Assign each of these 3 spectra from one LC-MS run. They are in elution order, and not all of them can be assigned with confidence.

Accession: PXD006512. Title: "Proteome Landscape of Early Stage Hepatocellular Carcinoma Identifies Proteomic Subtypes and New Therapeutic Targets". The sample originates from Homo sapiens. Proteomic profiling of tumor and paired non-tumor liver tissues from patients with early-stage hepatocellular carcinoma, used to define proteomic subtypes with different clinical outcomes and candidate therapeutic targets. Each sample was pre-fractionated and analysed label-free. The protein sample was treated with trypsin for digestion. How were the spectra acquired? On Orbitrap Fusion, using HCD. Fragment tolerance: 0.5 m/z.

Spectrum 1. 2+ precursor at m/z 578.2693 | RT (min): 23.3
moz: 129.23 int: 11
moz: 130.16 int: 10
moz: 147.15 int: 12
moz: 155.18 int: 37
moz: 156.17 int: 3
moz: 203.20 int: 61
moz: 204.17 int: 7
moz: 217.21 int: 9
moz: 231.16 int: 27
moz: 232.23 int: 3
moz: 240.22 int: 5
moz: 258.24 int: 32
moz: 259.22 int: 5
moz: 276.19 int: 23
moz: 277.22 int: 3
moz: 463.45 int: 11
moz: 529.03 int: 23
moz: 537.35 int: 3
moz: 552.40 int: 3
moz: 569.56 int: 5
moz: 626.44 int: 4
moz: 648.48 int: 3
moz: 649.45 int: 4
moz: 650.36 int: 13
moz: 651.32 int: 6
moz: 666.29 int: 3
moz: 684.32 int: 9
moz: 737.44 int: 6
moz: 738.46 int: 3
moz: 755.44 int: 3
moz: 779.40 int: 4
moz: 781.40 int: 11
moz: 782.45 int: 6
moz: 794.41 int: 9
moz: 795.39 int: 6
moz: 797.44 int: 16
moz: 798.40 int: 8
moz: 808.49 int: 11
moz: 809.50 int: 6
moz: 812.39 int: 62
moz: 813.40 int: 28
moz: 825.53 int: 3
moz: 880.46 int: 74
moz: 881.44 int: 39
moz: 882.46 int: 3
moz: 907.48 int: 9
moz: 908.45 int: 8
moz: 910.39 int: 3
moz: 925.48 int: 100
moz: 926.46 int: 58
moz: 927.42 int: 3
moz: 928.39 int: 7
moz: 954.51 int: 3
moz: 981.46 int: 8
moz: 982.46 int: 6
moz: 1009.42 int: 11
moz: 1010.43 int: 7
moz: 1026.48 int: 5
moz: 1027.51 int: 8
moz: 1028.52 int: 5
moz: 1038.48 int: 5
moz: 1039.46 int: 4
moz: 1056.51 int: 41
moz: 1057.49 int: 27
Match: VMIGENVDEK with a sodium ion in place of a proton (+21.982 Da); the site is not settled
How sure: 0.90
Labelled peaks:
moz: 129.23 int: 11 ion: y1-H2O
moz: 130.16 int: 10 ion: ?
moz: 147.15 int: 12 ion: y1
moz: 155.18 int: 37 ion: ?
moz: 156.17 int: 3 ion: ?
moz: 203.20 int: 61 ion: a2
moz: 204.17 int: 7 ion: ?
moz: 217.21 int: 9 ion: ?
moz: 231.16 int: 27 ion: b2
moz: 232.23 int: 3 ion: ?
moz: 240.22 int: 5 ion: ?
moz: 258.24 int: 32 ion: ?
moz: 259.22 int: 5 ion: ?
moz: 276.19 int: 23 ion: y2
moz: 277.22 int: 3 ion: ?
moz: 463.45 int: 11 ion: y8(2+)
moz: 529.03 int: 23 ion: y9(2+)
moz: 537.35 int: 3 ion: ?
moz: 552.40 int: 3 ion: ?
moz: 569.56 int: 5 ion: ?
moz: 626.44 int: 4 ion: ?
moz: 648.48 int: 3 ion: ?
moz: 649.45 int: 4 ion: ?
moz: 650.36 int: 13 ion: ?
moz: 651.32 int: 6 ion: ?
moz: 666.29 int: 3 ion: ?
moz: 684.32 int: 9 ion: ?
moz: 737.44 int: 6 ion: y6-H2O
moz: 738.46 int: 3 ion: y6-H2O isotope
moz: 755.44 int: 3 ion: y6
moz: 779.40 int: 4 ion: ?
moz: 781.40 int: 11 ion: ?
moz: 782.45 int: 6 ion: ?
moz: 794.41 int: 9 ion: y7-H2O
moz: 795.39 int: 6 ion: ?
moz: 797.44 int: 16 ion: ?
moz: 798.40 int: 8 ion: ?
moz: 808.49 int: 11 ion: ?
moz: 809.50 int: 6 ion: ?
moz: 812.39 int: 62 ion: y7
moz: 813.40 int: 28 ion: y7 isotope
moz: 825.53 int: 3 ion: ?
moz: 880.46 int: 74 ion: b8
moz: 881.44 int: 39 ion: b8 isotope
moz: 882.46 int: 3 ion: ?
moz: 907.48 int: 9 ion: y8-H2O
moz: 908.45 int: 8 ion: ?
moz: 910.39 int: 3 ion: ?
moz: 925.48 int: 100 ion: y8
moz: 926.46 int: 58 ion: y8 isotope
moz: 927.42 int: 3 ion: ?
moz: 928.39 int: 7 ion: ?
moz: 954.51 int: 3 ion: ?
moz: 981.46 int: 8 ion: a9
moz: 982.46 int: 6 ion: ?
moz: 1009.42 int: 11 ion: b9
moz: 1010.43 int: 7 ion: b9 isotope
moz: 1026.48 int: 5 ion: ?
moz: 1027.51 int: 8 ion: ?
moz: 1028.52 int: 5 ion: ?
moz: 1038.48 int: 5 ion: y9-H2O
moz: 1039.46 int: 4 ion: ?
moz: 1056.51 int: 41 ion: y9
moz: 1057.49 int: 27 ion: y9 isotope

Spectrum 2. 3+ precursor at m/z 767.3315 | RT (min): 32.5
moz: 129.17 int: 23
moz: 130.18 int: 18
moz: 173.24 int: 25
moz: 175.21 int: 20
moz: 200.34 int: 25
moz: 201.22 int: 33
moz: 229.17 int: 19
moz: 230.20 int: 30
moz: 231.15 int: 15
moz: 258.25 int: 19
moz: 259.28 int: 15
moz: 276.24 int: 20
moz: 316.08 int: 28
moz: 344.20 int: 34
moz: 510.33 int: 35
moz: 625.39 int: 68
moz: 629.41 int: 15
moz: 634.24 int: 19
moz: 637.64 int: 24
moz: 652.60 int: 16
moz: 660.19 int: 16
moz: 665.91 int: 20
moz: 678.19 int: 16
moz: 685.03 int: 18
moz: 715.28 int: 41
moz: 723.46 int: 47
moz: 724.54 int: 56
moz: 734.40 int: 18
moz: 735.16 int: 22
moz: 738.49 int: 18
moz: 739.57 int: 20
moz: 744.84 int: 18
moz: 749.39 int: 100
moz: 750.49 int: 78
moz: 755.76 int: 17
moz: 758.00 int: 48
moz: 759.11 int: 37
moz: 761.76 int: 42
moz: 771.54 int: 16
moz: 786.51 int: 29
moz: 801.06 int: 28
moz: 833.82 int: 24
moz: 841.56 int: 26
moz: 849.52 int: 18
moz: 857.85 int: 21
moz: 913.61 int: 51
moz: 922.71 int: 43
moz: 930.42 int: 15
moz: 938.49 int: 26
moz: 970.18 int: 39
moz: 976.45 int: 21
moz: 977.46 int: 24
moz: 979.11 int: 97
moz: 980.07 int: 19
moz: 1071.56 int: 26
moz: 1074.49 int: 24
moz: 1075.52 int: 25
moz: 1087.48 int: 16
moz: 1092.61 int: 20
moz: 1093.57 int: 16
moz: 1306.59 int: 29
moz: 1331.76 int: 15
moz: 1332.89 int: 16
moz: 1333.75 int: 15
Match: DDIIENAPTTHTEEYSGEEK with a sodium ion in place of a proton (+21.982 Da); the site is not settled
How sure: 0.90
Labelled peaks:
moz: 129.17 int: 23 ion: y1-H2O
moz: 130.18 int: 18 ion: ?
moz: 173.24 int: 25 ion: ?
moz: 175.21 int: 20 ion: ?
moz: 200.34 int: 25 ion: ?
moz: 201.22 int: 33 ion: ?
moz: 229.17 int: 19 ion: ?
moz: 230.20 int: 30 ion: ?
moz: 231.15 int: 15 ion: ?
moz: 258.25 int: 19 ion: ?
moz: 259.28 int: 15 ion: ?
moz: 276.24 int: 20 ion: y2
moz: 316.08 int: 28 ion: a3
moz: 344.20 int: 34 ion: b3
moz: 510.33 int: 35 ion: ?
moz: 625.39 int: 68 ion: ?
moz: 629.41 int: 15 ion: ?
moz: 634.24 int: 19 ion: ?
moz: 637.64 int: 24 ion: ?
moz: 652.60 int: 16 ion: ?
moz: 660.19 int: 16 ion: ?
moz: 665.91 int: 20 ion: ?
moz: 678.19 int: 16 ion: ?
moz: 685.03 int: 18 ion: ?
moz: 715.28 int: 41 ion: ?
moz: 723.46 int: 47 ion: ?
moz: 724.54 int: 56 ion: ?
moz: 734.40 int: 18 ion: ?
moz: 735.16 int: 22 ion: ?
moz: 738.49 int: 18 ion: ?
moz: 739.57 int: 20 ion: ?
moz: 744.84 int: 18 ion: ?
moz: 749.39 int: 100 ion: ?
moz: 750.49 int: 78 ion: ?
moz: 755.76 int: 17 ion: ?
moz: 758.00 int: 48 ion: ?
moz: 759.11 int: 37 ion: ?
moz: 761.76 int: 42 ion: parent-H2O(3+)
moz: 771.54 int: 16 ion: b7
moz: 786.51 int: 29 ion: ?
moz: 801.06 int: 28 ion: y14(2+)
moz: 833.82 int: 24 ion: ?
moz: 841.56 int: 26 ion: y7
moz: 849.52 int: 18 ion: ?
moz: 857.85 int: 21 ion: y15(2+)
moz: 913.61 int: 51 ion: ?
moz: 922.71 int: 43 ion: y16(2+)
moz: 930.42 int: 15 ion: ?
moz: 938.49 int: 26 ion: ?
moz: 970.18 int: 39 ion: ?
moz: 976.45 int: 21 ion: ?
moz: 977.46 int: 24 ion: ?
moz: 979.11 int: 97 ion: y17(2+)
moz: 980.07 int: 19 ion: ?
moz: 1071.56 int: 26 ion: ?
moz: 1074.49 int: 24 ion: ?
moz: 1075.52 int: 25 ion: y9-H2O
moz: 1087.48 int: 16 ion: ?
moz: 1092.61 int: 20 ion: ?
moz: 1093.57 int: 16 ion: ?
moz: 1306.59 int: 29 ion: ?
moz: 1331.76 int: 15 ion: ?
moz: 1332.89 int: 16 ion: ?
moz: 1333.75 int: 15 ion: ?

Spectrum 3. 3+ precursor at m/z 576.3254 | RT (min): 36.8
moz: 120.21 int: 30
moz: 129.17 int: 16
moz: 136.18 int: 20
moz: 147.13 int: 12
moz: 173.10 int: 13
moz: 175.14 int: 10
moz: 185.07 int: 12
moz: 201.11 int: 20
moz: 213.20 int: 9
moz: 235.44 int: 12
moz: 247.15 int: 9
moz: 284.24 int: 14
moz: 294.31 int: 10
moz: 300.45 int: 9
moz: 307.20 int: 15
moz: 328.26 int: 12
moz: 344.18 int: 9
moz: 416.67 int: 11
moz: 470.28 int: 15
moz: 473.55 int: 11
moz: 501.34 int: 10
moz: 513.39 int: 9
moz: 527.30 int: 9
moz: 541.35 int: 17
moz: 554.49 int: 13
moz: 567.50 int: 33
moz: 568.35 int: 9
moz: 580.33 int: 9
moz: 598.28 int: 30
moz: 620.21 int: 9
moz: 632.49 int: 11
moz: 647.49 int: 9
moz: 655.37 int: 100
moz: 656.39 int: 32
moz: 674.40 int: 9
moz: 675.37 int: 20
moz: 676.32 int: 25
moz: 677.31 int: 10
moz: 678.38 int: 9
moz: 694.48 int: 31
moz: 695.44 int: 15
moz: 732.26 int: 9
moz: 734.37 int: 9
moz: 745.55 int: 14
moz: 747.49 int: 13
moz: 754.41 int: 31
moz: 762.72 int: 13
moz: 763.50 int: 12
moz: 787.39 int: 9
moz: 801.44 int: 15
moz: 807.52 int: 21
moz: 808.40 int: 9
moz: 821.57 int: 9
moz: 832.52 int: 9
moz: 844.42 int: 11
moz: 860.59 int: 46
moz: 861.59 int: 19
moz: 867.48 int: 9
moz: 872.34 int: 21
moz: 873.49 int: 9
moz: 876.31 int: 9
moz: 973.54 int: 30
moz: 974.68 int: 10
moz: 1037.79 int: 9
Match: LVEK(cam)YGLLVGGAASHR
How sure: 0.70
Not ruled out: other, 0.30
Labelled peaks:
moz: 120.21 int: 30 ion: ?
moz: 129.17 int: 16 ion: ?
moz: 136.18 int: 20 ion: immonium Y
moz: 147.13 int: 12 ion: ?
moz: 173.10 int: 13 ion: ?
moz: 175.14 int: 10 ion: y1
moz: 185.07 int: 12 ion: ?
moz: 201.11 int: 20 ion: ?
moz: 213.20 int: 9 ion: b2
moz: 235.44 int: 12 ion: ?
moz: 247.15 int: 9 ion: ?
moz: 284.24 int: 14 ion: ?
moz: 294.31 int: 10 ion: ?
moz: 300.45 int: 9 ion: ?
moz: 307.20 int: 15 ion: ?
moz: 328.26 int: 12 ion: ?
moz: 344.18 int: 9 ion: ?
moz: 416.67 int: 11 ion: ?
moz: 470.28 int: 15 ion: y4
moz: 473.55 int: 11 ion: ?
moz: 501.34 int: 10 ion: ?
moz: 513.39 int: 9 ion: ?
moz: 527.30 int: 9 ion: b4
moz: 541.35 int: 17 ion: y5
moz: 554.49 int: 13 ion: ?
moz: 567.50 int: 33 ion: ?
moz: 568.35 int: 9 ion: ?
moz: 580.33 int: 9 ion: y6-H2O
moz: 598.28 int: 30 ion: y6
moz: 620.21 int: 9 ion: ?
moz: 632.49 int: 11 ion: ?
moz: 647.49 int: 9 ion: ?
moz: 655.37 int: 100 ion: y7
moz: 656.39 int: 32 ion: y7 isotope
moz: 674.40 int: 9 ion: ?
moz: 675.37 int: 20 ion: ?
moz: 676.32 int: 25 ion: ?
moz: 677.31 int: 10 ion: ?
moz: 678.38 int: 9 ion: ?
moz: 694.48 int: 31 ion: ?
moz: 695.44 int: 15 ion: ?
moz: 732.26 int: 9 ion: ?
moz: 734.37 int: 9 ion: ?
moz: 745.55 int: 14 ion: ?
moz: 747.49 int: 13 ion: b6
moz: 754.41 int: 31 ion: y8
moz: 762.72 int: 13 ion: ?
moz: 763.50 int: 12 ion: ?
moz: 787.39 int: 9 ion: ?
moz: 801.44 int: 15 ion: ?
moz: 807.52 int: 21 ion: y15(2+)
moz: 808.40 int: 9 ion: ?
moz: 821.57 int: 9 ion: ?
moz: 832.52 int: 9 ion: a7
moz: 844.42 int: 11 ion: ?
moz: 860.59 int: 46 ion: b7
moz: 861.59 int: 19 ion: b7 isotope
moz: 867.48 int: 9 ion: y9
moz: 872.34 int: 21 ion: ?
moz: 873.49 int: 9 ion: ?
moz: 876.31 int: 9 ion: ?
moz: 973.54 int: 30 ion: b8
moz: 974.68 int: 10 ion: b8 isotope
moz: 1037.79 int: 9 ion: ?